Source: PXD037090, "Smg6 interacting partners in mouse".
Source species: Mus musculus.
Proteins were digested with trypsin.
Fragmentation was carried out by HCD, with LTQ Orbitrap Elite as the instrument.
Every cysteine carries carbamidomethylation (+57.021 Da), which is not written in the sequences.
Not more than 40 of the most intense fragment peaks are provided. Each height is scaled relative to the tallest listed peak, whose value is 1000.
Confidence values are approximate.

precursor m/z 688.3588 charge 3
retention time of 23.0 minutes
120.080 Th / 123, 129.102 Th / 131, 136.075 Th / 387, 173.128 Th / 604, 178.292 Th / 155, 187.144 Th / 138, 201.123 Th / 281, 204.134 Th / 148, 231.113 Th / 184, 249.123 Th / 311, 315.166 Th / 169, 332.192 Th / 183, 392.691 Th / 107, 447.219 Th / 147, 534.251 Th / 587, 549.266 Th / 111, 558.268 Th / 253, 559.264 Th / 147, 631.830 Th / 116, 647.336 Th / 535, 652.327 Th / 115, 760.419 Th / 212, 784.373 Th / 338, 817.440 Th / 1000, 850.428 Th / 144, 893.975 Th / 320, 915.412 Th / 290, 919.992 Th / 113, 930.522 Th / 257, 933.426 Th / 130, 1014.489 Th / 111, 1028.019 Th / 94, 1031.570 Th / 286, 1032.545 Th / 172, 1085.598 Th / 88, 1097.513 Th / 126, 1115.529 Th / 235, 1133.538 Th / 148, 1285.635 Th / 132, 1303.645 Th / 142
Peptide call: EFSGRPQMVTLGLLSDQGK
Estimated confidence: 0.99
Mods: none; Elemental formula: C89H147N25O29S; Calculated mass: 2062.0517 Da; Error: +1.4 ppm; Share of listed intensity explained: 80%; Bond coverage: 11 of 18
Marked peaks: y(8) 817.440, int VT-CO 173.128, y(5) 534.251, y(6) 647.336, b(7)-H2O 784.373, y(17)^2 893.975, a(2) 249.123, b(8)-H2O 915.412, y(10) 1031.570, int VT 201.123, y(9) 930.522, b(10)-H2O^2 558.268, b(10)-H2O 1115.529, y(7) 760.419, y(3) 332.192, y(3)-NH3 315.166, y(2) 204.134, b(10) 1133.538, y(4) 447.219, b(5)-H2O 559.264, b(12) 1303.645, b(12)-H2O 1285.635, y(1)-H2O 129.102, b(8) 933.426, imm(F) 120.080, b(12)^2 652.327, b(9)-H2O 1014.489, b(7)-H2O^2 392.691